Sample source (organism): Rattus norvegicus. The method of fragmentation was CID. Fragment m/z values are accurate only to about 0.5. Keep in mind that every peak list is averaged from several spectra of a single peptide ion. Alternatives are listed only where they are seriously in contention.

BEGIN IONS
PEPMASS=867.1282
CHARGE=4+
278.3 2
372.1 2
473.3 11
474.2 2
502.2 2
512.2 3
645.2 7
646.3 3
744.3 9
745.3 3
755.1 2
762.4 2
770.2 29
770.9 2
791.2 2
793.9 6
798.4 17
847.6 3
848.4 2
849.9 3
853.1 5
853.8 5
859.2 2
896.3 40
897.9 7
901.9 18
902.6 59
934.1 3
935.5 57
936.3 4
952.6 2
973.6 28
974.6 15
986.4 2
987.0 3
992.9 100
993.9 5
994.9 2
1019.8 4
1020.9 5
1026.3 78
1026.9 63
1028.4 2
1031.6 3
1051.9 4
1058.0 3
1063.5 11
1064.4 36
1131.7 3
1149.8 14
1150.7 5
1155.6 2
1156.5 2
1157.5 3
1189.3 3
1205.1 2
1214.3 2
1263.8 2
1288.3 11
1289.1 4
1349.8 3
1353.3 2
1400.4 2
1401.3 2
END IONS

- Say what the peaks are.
  m/z 278.3: y2
m/z 952.6: y16(2+)
m/z 1031.6: y18(2+)
m/z 1131.7: y20(2+)
m/z 1189.3: y21(2+)
m/z 1288.3: y23(2+)
m/z 935.5: y25(3+)
m/z 973.6: y26(3+)
m/z 1026.3: y28(3+)
m/z 1063.5: b29(3+)
m/z 896.3: y24-H2O(3+)
m/z 473.3: b4-H2O
m/z 645.2: b6-H2O
m/z 744.3: b7-H2O or y7-H2O
m/z 992.9: y27(3+) or y9
m/z 474.2: b4-H2O M+1
m/z 646.3: b6-H2O M+1

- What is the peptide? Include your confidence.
  EFITGDVEPTDAESAWHSENEEDDKLAGDMK
Posterior probability: 0.99

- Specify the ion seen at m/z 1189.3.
  m/z 1189.3 is labelled y21(2+), which refers to the last 21 residues (DAESAWHSENEEDDKLAGDMK), charge 2+.

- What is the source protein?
  Nucleosome assembly protein 1-like 4 (Nap1l4, Q5U2Z3), residues 108 to 138.